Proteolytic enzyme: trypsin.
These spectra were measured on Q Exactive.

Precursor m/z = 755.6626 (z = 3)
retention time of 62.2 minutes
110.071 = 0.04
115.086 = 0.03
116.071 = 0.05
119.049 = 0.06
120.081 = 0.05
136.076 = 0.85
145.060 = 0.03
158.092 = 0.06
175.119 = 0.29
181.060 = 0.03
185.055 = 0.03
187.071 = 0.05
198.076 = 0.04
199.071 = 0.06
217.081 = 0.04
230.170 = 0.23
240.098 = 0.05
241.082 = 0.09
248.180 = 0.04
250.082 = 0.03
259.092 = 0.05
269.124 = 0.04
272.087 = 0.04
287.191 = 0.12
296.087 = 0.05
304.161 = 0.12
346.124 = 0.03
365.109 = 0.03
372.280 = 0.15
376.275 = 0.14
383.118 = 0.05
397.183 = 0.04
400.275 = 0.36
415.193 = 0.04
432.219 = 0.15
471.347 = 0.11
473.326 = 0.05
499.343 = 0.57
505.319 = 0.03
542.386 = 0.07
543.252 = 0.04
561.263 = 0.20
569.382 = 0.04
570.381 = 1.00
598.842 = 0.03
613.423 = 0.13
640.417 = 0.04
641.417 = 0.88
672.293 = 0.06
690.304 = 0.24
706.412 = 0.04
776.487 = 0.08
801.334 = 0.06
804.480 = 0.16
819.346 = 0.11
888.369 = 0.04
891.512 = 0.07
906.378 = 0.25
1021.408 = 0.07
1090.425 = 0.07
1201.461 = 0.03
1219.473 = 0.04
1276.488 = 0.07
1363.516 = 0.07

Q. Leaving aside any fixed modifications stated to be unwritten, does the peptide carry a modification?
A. Yes. What should be reported: a TMT 6/10/11-plex tag on the N-terminus and phosphorylation on S10.

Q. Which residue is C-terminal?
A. Arginine (R)

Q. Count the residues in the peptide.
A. Number of residues: 18.

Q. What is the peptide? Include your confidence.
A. [TMT6plex]-GLVAAYSGES[Phospho]DSEEEQER - very strong

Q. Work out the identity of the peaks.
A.
y1	175.119
y2	304.161
y3	432.219
y4	561.263
y5	690.304
y6	819.346
y7	906.378
y8	1021.408
b1	287.191
b2	400.275
b3	499.343
b4	570.381
b5	641.417
b6	804.480
b7	891.512
y1-17	158.092
y3-17	415.193
y4-18	543.252
y5-18	672.293
y6-18	801.334
y7-18	888.369
y9-98	1090.425
y10-98	1219.473
y11-98	1276.488
y12-98	1363.516
a2	372.280
a3	471.347
a4	542.386
a5	613.423
a6	776.487
internal SG	145.060
internal GE	187.071
internal SE-18	199.071
internal SE	217.081
internal EE-18	241.082
internal EE	259.092
internal SEE	346.124
immonium Y	136.076
tag ion	230.170

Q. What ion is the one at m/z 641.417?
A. Peak at m/z 641.417, assigned b5: the first 5 residues (GLVAA), charge 1+.

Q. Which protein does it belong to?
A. RNA-binding protein 10 (RBM10, P98175), residues 727 to 744.